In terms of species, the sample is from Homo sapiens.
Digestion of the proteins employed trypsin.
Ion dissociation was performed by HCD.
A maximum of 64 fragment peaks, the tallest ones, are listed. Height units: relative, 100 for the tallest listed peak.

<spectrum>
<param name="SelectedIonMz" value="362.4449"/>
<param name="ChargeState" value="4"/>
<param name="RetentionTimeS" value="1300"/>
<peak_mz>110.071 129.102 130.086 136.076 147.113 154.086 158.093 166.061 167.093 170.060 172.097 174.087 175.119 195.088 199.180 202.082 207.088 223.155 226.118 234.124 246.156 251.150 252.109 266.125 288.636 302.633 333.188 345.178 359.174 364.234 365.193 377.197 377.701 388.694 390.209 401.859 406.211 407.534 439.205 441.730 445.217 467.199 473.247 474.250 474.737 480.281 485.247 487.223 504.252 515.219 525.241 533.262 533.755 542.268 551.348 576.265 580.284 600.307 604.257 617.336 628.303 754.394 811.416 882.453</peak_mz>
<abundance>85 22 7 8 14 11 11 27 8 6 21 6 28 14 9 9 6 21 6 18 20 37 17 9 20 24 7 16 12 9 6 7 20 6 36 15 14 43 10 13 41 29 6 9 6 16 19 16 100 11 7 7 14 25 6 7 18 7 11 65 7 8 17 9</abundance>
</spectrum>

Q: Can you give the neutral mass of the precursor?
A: Applying (m/z − 1.00728) × 4 yields 1445.750 Da.

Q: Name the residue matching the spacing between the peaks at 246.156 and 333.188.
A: Measured gap 87.032 versus residue mass 87.032: a match to serine (S).

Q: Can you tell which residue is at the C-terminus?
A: Arginine, R.

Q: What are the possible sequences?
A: LIHNSAGHLNGSAR
Match confidence: 0.99
Not ruled out: none found

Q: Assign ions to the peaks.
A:
| m/z | ion |
|---|---|
| 175.119 | y1 +R |
| 246.156 | y2 +A |
| 333.188 | y3 +S |
| 390.209 | y4 +G |
| 504.252 | y5 +N |
| 617.336 | y6 +L |
| 754.394 | y7 +H |
| 377.701 | y7++ |
| 811.416 | y8 +G |
| 406.211 | y8++ |
| 882.453 | y9 +A |
| 441.730 | y9++ |
| 485.247 | y10++ +S |
| 542.268 | y11++ +N |
| 407.534 | y12+++ +H |
| 364.234 | b3 +LIH |
| 158.093 | y1-NH3 |
| 487.223 | y5-NH3 |
| 600.307 | y6-NH3 |
| 533.262 | y11-H2O++ |
| 533.755 | y11-NH3++ |
| 199.180 | a2 |
| 167.093 | GH-CO internal |
| 174.087 | NS-CO internal |
| 195.088 | GH internal |
| 202.082 | NS internal |
| 223.155 | IH-CO internal |
| 251.150 | IH internal |
| 252.109 | HN internal |
| 266.125 | AGH internal |
| 365.193 | IHN internal |
| 110.071 | immonium H |

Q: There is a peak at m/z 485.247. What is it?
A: m/z 485.247 represents y10++, namely the last 10 residues (SAGHLNGSAR), charge 2+.

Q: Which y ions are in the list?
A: y1, y2, y3, y4, y5, y6, y7, y8, y9, y10, y11 and y12.